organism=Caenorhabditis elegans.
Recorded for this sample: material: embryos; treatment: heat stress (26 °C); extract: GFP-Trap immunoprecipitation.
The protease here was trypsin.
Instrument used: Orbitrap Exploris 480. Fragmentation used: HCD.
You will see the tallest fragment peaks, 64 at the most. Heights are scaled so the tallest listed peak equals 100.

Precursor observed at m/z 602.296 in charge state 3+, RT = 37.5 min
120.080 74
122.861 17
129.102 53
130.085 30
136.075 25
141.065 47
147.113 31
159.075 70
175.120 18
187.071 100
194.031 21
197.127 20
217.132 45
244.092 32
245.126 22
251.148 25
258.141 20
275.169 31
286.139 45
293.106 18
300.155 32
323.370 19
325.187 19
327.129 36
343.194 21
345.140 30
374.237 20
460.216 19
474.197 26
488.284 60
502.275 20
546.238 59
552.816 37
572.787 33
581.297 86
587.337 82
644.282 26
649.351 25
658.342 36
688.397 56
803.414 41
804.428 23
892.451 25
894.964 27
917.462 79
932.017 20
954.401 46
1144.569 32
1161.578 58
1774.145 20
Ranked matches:
1) GEIGDATPFNDTVNVQK (0.99)
Modified residues: none
Backbone bonds with an ion: 11 of 16
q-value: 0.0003
Protein: DNA-directed RNA polymerase II subunit RPB2 (rpb-2, Q10578)
Observed mass: 1803.866 Da
Stretches of unproven order: G1-E2, G4-T7, P8-F9
Labelled peaks: 147.113 is y1, 275.169 is y2, 374.237 is y3, 488.284 is y4, 587.337 is y5, 688.397 is y6, 803.414 is y7, 917.462 is y8, 1161.578 is y10, 581.297 is y10^2, 187.071 is b2, 300.155 is b3, 644.282 is b7, 129.102 is y1-H2O, 130.085 is y1-NH3, 258.141 is y2-NH3, 1144.569 is y10-NH3, 572.787 is y10-NH3^2, 658.342 is y12-H2O^2, 159.075 is a2, 217.132 is int. PF-CO, 244.092 is int. GDA, 245.126 is int. PF, 286.139 is int. IGD, 345.140 is int. GDAT, 460.216 is int. TPFN, 474.197 is int. PFND, 120.080 is immonium F